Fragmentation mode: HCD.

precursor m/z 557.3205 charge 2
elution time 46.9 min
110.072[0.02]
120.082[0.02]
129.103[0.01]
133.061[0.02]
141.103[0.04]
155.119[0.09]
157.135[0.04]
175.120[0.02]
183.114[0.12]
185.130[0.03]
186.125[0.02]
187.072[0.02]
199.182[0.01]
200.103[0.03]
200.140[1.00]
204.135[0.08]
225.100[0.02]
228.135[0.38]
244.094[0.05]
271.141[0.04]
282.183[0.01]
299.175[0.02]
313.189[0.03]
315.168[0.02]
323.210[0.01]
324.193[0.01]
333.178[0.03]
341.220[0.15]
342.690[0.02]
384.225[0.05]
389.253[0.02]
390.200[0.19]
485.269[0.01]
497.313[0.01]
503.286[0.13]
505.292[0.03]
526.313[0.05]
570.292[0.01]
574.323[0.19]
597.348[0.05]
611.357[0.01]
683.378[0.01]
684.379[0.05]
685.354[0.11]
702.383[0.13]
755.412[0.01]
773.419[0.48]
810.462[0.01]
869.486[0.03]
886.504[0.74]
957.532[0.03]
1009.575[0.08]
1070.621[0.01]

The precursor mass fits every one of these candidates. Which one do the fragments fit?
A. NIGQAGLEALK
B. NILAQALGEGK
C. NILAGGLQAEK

B; NILAQALGEGK. b and y ions matched to peaks: 2 for A, 11 for B and 5 for C.

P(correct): 0.99
Peak labels: a2 (200.14); y9 (886.50); y8 (773.42); b2 (228.14); y6 (574.32); y4 (390.20); b3 (341.22); y5 (503.29); y7 (702.38); y7-NH3 (685.35); y2 (204.14); internal GEG (244.09); internal LAQA (384.23); internal LA-CO (157.14); internal AQA (271.14); internal LAQ (313.19); internal LA (185.13); internal AQ (200.10); y3 (333.18); y9-NH3 (869.49); y2-H2O (186.13); y3-H2O (315.17); internal GE (187.07); y7-H2O++ (342.69); y1-H2O (129.10); b6 (611.36); y8-H2O (755.41); b3-H2O (323.21); b3-NH3 (324.19)